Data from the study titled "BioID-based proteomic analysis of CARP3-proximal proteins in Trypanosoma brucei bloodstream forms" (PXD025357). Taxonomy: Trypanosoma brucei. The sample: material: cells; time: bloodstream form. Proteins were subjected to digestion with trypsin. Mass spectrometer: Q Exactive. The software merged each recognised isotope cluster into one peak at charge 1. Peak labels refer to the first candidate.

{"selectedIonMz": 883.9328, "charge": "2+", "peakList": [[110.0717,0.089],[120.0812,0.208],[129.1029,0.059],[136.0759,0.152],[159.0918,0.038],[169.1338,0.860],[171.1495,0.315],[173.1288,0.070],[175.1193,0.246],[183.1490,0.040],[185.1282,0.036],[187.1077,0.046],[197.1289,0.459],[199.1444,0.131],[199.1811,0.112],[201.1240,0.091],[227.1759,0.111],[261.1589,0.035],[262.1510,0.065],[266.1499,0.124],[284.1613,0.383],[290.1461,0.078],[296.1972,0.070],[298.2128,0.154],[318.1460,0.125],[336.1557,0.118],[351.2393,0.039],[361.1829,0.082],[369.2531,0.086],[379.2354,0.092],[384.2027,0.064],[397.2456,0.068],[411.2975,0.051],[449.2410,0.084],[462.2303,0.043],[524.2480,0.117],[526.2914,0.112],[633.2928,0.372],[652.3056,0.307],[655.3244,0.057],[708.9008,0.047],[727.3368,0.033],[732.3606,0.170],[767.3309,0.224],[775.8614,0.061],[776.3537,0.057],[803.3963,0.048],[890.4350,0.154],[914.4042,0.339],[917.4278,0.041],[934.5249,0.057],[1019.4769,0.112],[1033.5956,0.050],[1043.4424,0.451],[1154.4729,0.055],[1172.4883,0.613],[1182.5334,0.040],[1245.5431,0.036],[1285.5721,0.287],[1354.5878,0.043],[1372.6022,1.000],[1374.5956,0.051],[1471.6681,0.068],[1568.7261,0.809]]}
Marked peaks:
175.12 → y1 +R
290.15 → y2 +D
361.18 → y3 +A
524.25 → y4 +Y
652.31 → y5 +Q
767.33 → y6 +D
914.40 → y7 +F
1043.44 → y8 +E
1172.49 → y9 +E
1285.57 → y10 +L
1372.60 → y11 +S
1471.67 → y12 +V
1568.73 → y13 +P
199.14 → b2 +VV
296.20 → b3 +P
1154.47 → y9-H2O
1354.59 → y11-H2O
727.34 → y12-H2O 2+
775.86 → y13-H2O 2+
776.35 → y13-NH3 2+
171.15 → a2
169.13 → int VP-CO
173.13 → int SL-CO
187.11 → int VS
197.13 → int VP
201.12 → int SL
266.15 → int PVS-H2O
284.16 → int PVS
397.25 → int PVSL
526.29 → int PVSLE
120.08 → imm(F)
136.08 → imm(Y)
Leading candidate: VVPVSLEEFDQYADR - 0.99
PTMs: none; Calculated mass: 1765.8523 Da; Share of listed intensity explained: 75%; Backbone bonds with an ion: 13 of 14; Species: Trypanosoma brucei; Residues the ladder does not order: none